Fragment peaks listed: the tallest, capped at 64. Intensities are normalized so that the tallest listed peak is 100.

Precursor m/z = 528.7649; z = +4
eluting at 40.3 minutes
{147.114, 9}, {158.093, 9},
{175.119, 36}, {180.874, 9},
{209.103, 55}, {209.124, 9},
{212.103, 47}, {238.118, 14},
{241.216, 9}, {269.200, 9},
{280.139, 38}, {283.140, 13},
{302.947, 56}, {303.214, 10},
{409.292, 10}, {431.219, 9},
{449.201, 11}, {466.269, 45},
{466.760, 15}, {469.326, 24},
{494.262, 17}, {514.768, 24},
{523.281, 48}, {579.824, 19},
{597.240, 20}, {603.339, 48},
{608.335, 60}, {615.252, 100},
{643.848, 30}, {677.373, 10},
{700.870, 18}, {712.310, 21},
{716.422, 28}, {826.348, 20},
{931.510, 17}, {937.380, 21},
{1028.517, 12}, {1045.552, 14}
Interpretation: AHAYGDPNAGLNSQLHYKR 0.99
Formula: C92H138N30O28; Explained intensity: 74%; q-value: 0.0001; Protein match: Transcription factor 20 (TCF20, Q9UGU0); Residues: 1069-1087; Taxon: Homo sapiens; Measured neutral mass: 2111.030 Da; Order not fixed by the main ion series: A1-H2, Y4-D6, S13-Q14, H16-Y17
Matched peaks: {"175.12": "y1", "303.21": "y2", "603.34": "y4", "716.42": "y5", "931.51": "y7", "1045.55": "y8", "523.28": "y8(2+)", "579.82": "y9(2+)", "608.34": "y10(2+)", "643.85": "y11(2+)", "700.87": "y12(2+)", "209.10": "b2", "280.14": "b3", "615.25": "b6", "712.31": "b7", "826.35": "b8", "449.20": "b9(2+)", "158.09": "y1-17", "1028.52": "y8-17", "514.77": "y8-17(2+)", "597.24": "b6-18", "937.38": "b10-17", "212.10": "int PN", "283.14": "int PNA"}

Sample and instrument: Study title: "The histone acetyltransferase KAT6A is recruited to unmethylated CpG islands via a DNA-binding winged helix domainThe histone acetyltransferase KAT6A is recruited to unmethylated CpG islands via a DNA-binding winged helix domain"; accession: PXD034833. The sample comes from Homo sapiens. Experimental condition: strain: HEK293; material: cells; extract: FLAG immunoprecipitation. Enzymatic digestion was performed using trypsin. Measured on Q Exactive HF (HCD).